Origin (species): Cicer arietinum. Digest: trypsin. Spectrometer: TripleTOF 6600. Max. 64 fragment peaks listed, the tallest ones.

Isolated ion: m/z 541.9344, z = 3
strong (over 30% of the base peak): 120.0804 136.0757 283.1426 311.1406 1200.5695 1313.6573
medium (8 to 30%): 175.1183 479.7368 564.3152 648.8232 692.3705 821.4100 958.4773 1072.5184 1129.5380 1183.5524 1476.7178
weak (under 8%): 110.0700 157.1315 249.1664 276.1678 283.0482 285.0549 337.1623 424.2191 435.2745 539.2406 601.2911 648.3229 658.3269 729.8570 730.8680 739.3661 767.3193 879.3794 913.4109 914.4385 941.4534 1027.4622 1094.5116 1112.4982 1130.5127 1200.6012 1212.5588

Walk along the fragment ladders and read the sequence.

For the precursor at m/z 541.9344 in charge state 3+, the neutral mass is 1622.781 Da.

The y series is read from the C-terminus and starts from water plus a proton (19.018):
y1 175.1183: +156.1005 = R
y3 435.2745: +260.1562 = tentatively F + L/I, order unknown
y4 564.3152: +129.0407 = E
y5 692.3705: +128.0553 = Q
y6 821.4100: +129.0395 = E
y7 958.4773: +137.0673 = H
y8 1072.5184: +114.0411 = N
y9 1129.5380: +57.0196 = G
y10 1200.5695: +71.0315 = A
y11 1313.6573: +113.0878 = L/I
y12 1476.7178: +163.0605 = Y
Subtract the last y ion from the whole peptide (MH+): 147.07 = F

b series, read from the N-terminus, starting from a proton (1.007):
b2 311.1406: +310.1333 = tentatively F + Y, order unknown
b3 424.2191: +113.0785 = L/I

So far the sequence reads FYLAGNHEQE(260.1562 Da)R, with masses in place of the unread parts. L is written for L/I.

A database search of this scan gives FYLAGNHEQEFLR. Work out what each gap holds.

260.1562 = FL (calculated 260.152)
Whole peptide: calculated 1622.784 Da, measured 1622.781.

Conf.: 99%
Peak assignments: imm H at 110.0700, imm F at 120.0804, imm Y at 136.0757, y1 at 175.1183, a2 at 283.1426, b2 at 311.1406, b3 at 424.2191, y3 at 435.2745, y7²⁺ at 479.7368, y4 at 564.3152, b6-H2O at 648.3229, y11-NH3²⁺ at 648.8232, y5 at 692.3705, y12-H2O²⁺ at 729.8570, y6 at 821.4100, y7-NH3 at 941.4534, y7 at 958.4773, y8 at 1072.5184, y9-NH3 at 1112.4982, y9 at 1129.5380, y10-NH3 at 1183.5524, y10 at 1200.5695, y11 at 1313.6573, y12 at 1476.7178